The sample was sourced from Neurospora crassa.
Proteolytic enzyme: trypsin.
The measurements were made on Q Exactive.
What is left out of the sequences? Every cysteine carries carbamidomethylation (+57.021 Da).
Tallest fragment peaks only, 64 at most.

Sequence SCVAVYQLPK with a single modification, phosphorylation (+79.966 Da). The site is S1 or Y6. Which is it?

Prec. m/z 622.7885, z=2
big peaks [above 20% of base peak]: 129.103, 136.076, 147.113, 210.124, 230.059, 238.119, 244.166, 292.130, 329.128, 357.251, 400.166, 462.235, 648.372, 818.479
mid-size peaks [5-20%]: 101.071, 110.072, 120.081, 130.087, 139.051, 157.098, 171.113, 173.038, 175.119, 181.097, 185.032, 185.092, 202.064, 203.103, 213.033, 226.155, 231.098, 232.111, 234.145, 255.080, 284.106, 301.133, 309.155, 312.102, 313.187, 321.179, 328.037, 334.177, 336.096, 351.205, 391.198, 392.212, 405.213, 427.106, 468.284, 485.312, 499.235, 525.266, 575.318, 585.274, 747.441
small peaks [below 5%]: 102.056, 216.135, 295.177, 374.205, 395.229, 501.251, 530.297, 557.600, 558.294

The observation of y5 at 648.372, y6 at 747.441 and y7 at 818.479 is consistent with S1 and inconsistent with Y6. Answer: S1 (S(+79.97)CVAVYQLPK).

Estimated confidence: 99%
Peak identities: 244.17 (y2), 329.13 (b3-H3PO4), 818.48 (y7), 129.10 (y1-H2O), 230.06 (b2-H3PO4), 147.11 (y1), 648.37 (y5), 400.17 (b4-H3PO4), 357.25 (y3), 136.08 (Imm-Y), 462.24 (internal-AVYQ), 226.16 (y2-H2O), 391.20 (internal-VYQ), 747.44 (y6), 427.11 (b3), 328.04 (b2), 130.09 (y1-NH3), 405.21 (internal-YQL), 485.31 (y4), 334.18 (internal-AVY), 101.07 (Imm-Q), 499.24 (b5-H3PO4), 468.28 (y4-NH3)